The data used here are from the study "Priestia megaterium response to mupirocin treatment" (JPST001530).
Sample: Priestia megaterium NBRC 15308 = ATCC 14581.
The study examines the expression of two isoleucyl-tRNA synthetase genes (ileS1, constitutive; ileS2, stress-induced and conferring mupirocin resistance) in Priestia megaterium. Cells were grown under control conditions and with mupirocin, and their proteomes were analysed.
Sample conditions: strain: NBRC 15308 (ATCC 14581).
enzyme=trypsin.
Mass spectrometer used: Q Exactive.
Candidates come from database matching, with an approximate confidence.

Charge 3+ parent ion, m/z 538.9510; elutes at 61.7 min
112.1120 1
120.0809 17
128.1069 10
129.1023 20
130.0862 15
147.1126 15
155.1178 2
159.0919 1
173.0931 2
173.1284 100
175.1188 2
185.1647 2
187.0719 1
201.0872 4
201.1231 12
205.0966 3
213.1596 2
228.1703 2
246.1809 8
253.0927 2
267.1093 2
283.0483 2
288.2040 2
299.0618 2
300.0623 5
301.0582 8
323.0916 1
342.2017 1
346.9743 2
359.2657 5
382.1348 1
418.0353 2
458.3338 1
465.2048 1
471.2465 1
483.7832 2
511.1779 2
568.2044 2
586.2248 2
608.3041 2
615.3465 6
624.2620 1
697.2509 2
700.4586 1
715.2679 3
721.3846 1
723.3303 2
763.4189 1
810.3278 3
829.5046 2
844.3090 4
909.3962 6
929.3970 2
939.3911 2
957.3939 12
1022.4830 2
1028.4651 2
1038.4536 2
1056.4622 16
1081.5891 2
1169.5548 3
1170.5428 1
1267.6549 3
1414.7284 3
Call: TVFGEDHEELVLVK
Conf.: 99%
Also possible: n/a
Chemical formula: C73H115N17O24
Calculated mass: 1613.8301 Da
Precursor error: +0.7 ppm
Explained intensity: 64%
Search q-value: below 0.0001
Organism: Priestia megaterium
Precursor neutral mass: 1613.831 Da
Order taken from the database: T1-V2, G4-E5, E9-L10
Identified fragments: y(1) at 147.11 | y(2) at 246.18 | y(3) at 359.27 | y(4) at 458.33 | y(6) at 700.46 | y(7) at 829.50 | y(8)++ at 483.78 | y(9) at 1081.59 | y(11) at 1267.65 | y(12) at 1414.73 | b(2) at 201.12 | y(1)-H2O at 129.10 | y(1)-NH3 at 130.09 | y(2)-H2O at 228.17 | a(2) at 173.13 | LV-CO internal at 185.16 | GE internal at 187.07 | FG internal at 205.10 | LV internal at 213.16 | DH internal at 253.09 | HE internal at 267.11 | ELV internal at 342.20 | EDH internal at 382.13 | EELV internal at 471.25 | EDHE internal at 511.18 | imm. F at 120.08